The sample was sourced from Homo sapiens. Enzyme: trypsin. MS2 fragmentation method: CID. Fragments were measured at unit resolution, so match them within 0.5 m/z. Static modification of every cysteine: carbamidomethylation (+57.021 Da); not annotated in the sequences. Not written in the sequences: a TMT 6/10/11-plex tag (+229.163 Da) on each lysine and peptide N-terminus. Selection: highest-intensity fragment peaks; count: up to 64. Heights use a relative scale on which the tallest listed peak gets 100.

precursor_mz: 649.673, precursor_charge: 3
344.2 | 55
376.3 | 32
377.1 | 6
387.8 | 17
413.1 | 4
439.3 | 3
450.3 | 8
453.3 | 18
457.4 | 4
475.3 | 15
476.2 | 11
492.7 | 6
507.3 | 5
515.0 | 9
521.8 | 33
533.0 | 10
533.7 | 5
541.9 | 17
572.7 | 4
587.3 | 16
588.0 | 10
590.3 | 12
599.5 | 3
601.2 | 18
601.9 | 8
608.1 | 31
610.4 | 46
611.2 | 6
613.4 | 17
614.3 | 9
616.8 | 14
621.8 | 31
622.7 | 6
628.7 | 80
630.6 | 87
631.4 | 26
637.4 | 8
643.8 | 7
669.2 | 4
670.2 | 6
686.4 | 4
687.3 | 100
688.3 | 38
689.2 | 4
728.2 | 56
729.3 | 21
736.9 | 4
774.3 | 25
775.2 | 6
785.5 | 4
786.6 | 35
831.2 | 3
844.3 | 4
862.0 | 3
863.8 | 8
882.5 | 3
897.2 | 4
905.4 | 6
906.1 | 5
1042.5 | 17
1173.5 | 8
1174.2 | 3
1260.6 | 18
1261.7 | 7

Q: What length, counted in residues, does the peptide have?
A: A total of 14 residues.

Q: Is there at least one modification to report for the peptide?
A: No, there is none to report.

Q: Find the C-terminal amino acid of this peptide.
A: Lysine, i.e. K.

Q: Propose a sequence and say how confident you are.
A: VQGVDPGCMSPDVK
Confidence: high

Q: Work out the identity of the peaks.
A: y4(2+) (344.2), y1 (376.3), y5(2+) (387.8), b2-18 (439.3), y6(2+) (453.3), y2 (475.3), b8(2+) (521.8), y7(2+) (533.0), b9(2+) (587.3), y3 (590.3), y9-18(2+) (601.2), y9(2+) (610.4), b4 (613.4), b4+i (614.3), b10-18(2+) (621.8), b10(2+) (630.6), parent-18(3+) (643.8), y4 (687.3), y4+i (688.3), b5 or b12-18(2+) (728.2), y5 (774.3), y5+i (775.2), b13(2+) (786.6), b7 (882.5), y6 (905.4), b8 (1042.5), b9 (1173.5), b10 (1260.6), b10+i (1261.7)

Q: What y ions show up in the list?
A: y1, y2, y3, y4, y5, y6, y7 and y9.

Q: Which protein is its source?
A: LIM domain kinase 1 (LIMK1, P53667), residues 201 to 214.